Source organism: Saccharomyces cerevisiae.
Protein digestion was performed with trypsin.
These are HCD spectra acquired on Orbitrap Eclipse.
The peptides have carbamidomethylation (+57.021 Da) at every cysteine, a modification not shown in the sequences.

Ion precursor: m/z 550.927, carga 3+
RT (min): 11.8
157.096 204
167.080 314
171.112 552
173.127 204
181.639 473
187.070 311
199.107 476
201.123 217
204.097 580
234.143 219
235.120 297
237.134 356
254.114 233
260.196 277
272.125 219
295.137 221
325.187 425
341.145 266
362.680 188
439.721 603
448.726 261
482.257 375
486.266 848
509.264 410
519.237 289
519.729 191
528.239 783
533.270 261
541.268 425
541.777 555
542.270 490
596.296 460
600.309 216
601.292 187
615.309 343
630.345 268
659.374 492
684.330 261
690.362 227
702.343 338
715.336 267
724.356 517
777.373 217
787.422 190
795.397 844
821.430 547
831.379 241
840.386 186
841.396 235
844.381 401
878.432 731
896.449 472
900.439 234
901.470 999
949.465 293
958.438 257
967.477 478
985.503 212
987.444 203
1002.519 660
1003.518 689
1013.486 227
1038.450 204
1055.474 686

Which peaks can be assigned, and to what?
ion	m/z
y2	234.143
y5	600.309
y6	715.336
y7	844.381
y8	958.438
y9	1055.474
y9^2	528.239
y14^2	777.373
b3	272.125
b5	482.257
b6	596.296
y9-17	1038.450
y9-18^2	519.237
y9-17^2	519.729
b2-18	167.080
b3-18	254.114
a2	157.096
int(PLN)	325.187
int(PNE)	341.145

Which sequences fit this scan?
#1 PSSPLNPNEDTQHSK (99%)

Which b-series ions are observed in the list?
b3, b5 and b6.

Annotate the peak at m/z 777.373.
m/z 777.373 is assigned as y14^2, that is, the last 14 residues (SSPLNPNEDTQHSK), charge 2+.

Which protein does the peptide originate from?
ERAD-associated E3 ubiquitin-protein ligase component HRD3 (HRD3, Q05787), residues 695 to 709.

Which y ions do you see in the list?
y2, y5, y6, y7, y8, y9 and y14.